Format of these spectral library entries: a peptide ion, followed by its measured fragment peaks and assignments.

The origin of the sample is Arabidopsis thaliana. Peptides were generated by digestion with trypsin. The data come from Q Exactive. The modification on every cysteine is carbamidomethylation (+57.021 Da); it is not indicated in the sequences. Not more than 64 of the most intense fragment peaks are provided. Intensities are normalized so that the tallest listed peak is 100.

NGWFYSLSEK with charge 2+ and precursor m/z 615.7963
358.147 32 b3
363.182 29 y3
476.285 9
563.310 31 y5
708.359 5 y6-H2O
726.373 63 y6
767.401 14
777.397 12
855.425 9 y7-H2O
866.465 10
873.440 100 y7
981.497 35
1059.520 18 y8
1126.518 18
Certainty: 0.99

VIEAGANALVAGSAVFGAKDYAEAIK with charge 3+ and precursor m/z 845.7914
311.155 7
342.207 11 b3
443.236 17
496.214 17
514.232 6
526.313 5
580.305 6
597.345 5
610.287 9
694.374 8 y6
709.360 7 b8-NH3
726.380 8 b8
735.384 8 y14++
763.900 16 y15++
799.418 34 y16++
809.413 6 y7
848.954 38 y17++
905.498 28 y18++
937.486 11 y8
941.015 7 y19++
998.034 27 y20++
1062.065 40 y22++
1065.559 33 y10
1097.584 40 y23++
1153.101 32 y24-H2O++
1162.099 30 y24++
1212.629 50 y11
1246.609 40
1311.704 35 y12
1443.734 37
1526.786 69 y15
1597.835 100 y16
1696.898 80 y17
Certainty: 0.99